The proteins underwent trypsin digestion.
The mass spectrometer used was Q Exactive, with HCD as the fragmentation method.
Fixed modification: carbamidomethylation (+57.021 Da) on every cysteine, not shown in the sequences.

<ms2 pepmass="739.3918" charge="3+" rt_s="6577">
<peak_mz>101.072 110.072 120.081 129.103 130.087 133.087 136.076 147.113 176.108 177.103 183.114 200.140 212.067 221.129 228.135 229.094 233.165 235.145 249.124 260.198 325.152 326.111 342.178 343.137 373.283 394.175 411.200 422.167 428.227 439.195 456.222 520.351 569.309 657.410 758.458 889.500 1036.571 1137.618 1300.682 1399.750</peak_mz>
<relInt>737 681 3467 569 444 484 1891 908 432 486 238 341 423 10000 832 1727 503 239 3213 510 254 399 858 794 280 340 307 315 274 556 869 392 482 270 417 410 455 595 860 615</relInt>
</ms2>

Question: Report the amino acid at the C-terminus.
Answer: Residue: lysine (K).

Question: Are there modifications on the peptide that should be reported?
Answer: Nope.

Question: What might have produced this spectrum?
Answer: {"TFLNNNIVYTFMTHFLLK": "99%"}

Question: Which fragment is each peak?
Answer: imm(H) = 110.072, imm(F) = 120.081, y1-H2O = 129.103, y1-NH3 = 130.087, imm(Y) = 136.076, y1 = 147.113, internal LN-CO = 200.140, a2 = 221.129, internal LN = 228.135, internal NN = 229.094, b2 = 249.124, y2 = 260.198, internal LNN = 342.178, internal NNN = 343.137, y3 = 373.283, internal LNNN = 456.222, y4 = 520.351, y9++ = 569.309, y5 = 657.410, y6 = 758.458, y7 = 889.500, y8 = 1036.571, y9 = 1137.618, y10 = 1300.682, y11 = 1399.750